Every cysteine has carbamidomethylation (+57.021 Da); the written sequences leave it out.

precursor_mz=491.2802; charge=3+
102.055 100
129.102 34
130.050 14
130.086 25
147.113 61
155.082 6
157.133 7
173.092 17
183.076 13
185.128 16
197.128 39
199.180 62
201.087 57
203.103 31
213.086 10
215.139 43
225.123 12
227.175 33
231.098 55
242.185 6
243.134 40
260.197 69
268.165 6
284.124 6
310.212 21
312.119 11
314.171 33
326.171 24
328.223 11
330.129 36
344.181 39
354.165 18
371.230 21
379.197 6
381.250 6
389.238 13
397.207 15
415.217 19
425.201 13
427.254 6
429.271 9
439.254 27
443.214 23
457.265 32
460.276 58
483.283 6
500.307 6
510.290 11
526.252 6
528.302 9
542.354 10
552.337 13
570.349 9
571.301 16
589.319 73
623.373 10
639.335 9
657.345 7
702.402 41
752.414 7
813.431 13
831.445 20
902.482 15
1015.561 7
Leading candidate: LLTELAELEAEIK (prob. 50%); LLTELAEIEAEIK (prob. 50%)
Neutral mass: 1470.819 Da
Identified fragments for the leading candidate: {"147.11": "y1 +K", "260.20": "y2 +I", "389.24": "y3 +E", "460.28": "y4 +A", "589.32": "y5 +E", "702.40": "y6 +L", "831.45": "y7 +E", "902.48": "y8 +A", "1015.56": "y9 +L", "227.18": "b2 +LL", "328.22": "b3 +T", "457.27": "b4 +E", "570.35": "b5 +L", "129.10": "y1-18", "130.09": "y1-17", "242.19": "y2-18", "371.23": "y3-18", "813.43": "y7-18", "310.21": "b3-18", "439.25": "b4-18", "552.34": "b5-18", "623.37": "b6-18", "752.41": "b7-18", "199.18": "a2", "429.27": "a4", "542.35": "a5", "157.13": "internal LA-28", "173.09": "internal AE-28", "183.08": "internal AE-18", "185.13": "internal LA", "197.13": "internal LT-18", "201.09": "internal AE", "203.10": "internal TE-28", "213.09": "internal TE-18", "215.14": "internal LT", "225.12": "internal EL-18", "231.10": "internal TE", "243.13": "internal EL", "312.12": "internal EAE-18", "314.17": "internal ELA", "326.17": "internal LTE-18", "330.13": "internal EAE", "344.18": "internal LTE", "415.22": "internal TELA", "427.25": "internal LAEL", "443.21": "internal ELAE", "102.06": "imm(E)"}

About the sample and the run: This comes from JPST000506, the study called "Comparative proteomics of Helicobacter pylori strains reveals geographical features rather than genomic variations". Recorded for this sample: organism: Helicobacter pylori. Proteolytic enzyme: trypsin.